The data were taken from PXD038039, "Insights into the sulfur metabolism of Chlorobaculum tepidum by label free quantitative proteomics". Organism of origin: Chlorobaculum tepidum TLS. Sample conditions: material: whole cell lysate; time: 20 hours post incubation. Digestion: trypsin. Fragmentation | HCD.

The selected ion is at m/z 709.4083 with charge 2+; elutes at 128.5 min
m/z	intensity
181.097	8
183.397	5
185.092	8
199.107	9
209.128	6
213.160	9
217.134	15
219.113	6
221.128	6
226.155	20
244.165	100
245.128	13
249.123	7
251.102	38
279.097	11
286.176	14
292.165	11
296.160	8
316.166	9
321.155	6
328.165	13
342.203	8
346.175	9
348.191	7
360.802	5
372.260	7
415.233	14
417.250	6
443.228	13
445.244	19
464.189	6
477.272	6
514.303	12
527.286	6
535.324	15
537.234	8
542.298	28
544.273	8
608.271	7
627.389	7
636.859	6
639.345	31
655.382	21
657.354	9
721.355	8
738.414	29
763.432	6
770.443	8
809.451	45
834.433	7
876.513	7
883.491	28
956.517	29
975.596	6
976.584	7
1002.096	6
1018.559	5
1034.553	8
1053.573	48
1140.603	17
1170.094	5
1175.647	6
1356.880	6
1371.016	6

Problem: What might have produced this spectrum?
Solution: PPTFVILDYKPK
How sure: 95%

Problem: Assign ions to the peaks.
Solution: y2-H2O = 226.155 | y2 = 244.165 | b3 = 296.160 | int(PTF-H2O) = 328.165 | int(ILD) = 342.203 | int(PTF) = 346.175 | int(TFV) = 348.191 | y3 = 372.260 | a4 = 415.233 | b4 = 443.228 | int(PTFV) = 445.244 | a5 = 514.303 | y4 = 535.324 | b5 = 542.298 | a6 = 627.389 | b6 = 655.382 | y6 = 763.432 | y7 = 876.513 | b8 = 883.491 | y8 = 975.596

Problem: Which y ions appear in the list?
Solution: y2, y3, y4, y6, y7 and y8.

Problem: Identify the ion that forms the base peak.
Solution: Ion y2 is the peak at m/z 244.165: the last 2 residues (PK), charge 1+.

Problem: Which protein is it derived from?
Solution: Probable cytosol aminopeptidase (pepA, Q8KD74), residues 249 to 260.